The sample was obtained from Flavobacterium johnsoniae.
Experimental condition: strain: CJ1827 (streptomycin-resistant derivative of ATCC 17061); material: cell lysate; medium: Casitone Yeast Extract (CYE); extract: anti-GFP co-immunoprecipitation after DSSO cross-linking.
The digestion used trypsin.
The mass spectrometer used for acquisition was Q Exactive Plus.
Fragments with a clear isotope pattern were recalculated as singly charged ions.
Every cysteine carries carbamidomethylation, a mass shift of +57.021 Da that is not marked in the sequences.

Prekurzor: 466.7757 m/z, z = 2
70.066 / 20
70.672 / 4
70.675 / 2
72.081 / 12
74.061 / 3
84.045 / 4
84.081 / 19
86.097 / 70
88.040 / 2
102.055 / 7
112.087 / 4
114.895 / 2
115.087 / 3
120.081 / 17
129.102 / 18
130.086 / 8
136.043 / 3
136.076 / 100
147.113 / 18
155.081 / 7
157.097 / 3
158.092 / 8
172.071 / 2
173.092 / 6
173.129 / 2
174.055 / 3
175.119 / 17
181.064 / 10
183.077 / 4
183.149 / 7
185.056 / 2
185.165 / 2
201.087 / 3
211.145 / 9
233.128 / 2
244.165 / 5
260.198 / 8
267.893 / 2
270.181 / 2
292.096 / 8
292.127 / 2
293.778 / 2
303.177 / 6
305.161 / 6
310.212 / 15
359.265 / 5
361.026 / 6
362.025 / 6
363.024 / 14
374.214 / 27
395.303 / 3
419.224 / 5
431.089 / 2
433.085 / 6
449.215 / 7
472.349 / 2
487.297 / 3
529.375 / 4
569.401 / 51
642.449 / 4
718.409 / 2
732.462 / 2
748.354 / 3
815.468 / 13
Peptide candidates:
#1 EAYPIVIK	0.99
Formula: C45H73N9O12
Calculated monoisotopic mass: 931.5379 Da
Error: -1.1 ppm
Backbone bonds with an ion: 6 of 7
Protein: Glutamine--fructose-6-phosphate aminotransferase [isomerizing] (glmS, A0A1M5R4V5)
Position in protein: 12-19
Taxon: Flavobacterium johnsoniae
Observed mass: 931.537 Da
Residues whose order the peaks leave open: E1-A2
Peak assignments:
136.08 immonium Y
86.10 immonium L/I
569.40 y5+
70.07 immonium P
84.08 immonium K-NH3
147.11 y1+
129.10 y1-H2O+
310.21 int(PIV)
72.08 immonium V
211.15 int(PI)
130.09 y1-NH3+
260.20 y2+
102.06 a1+
183.15 int(PI-CO)
173.09 a2+
359.27 y3+
84.05 immonium E-H2O
183.08 b2-H2O+
201.09 b2+
472.35 y4+
732.46 y6+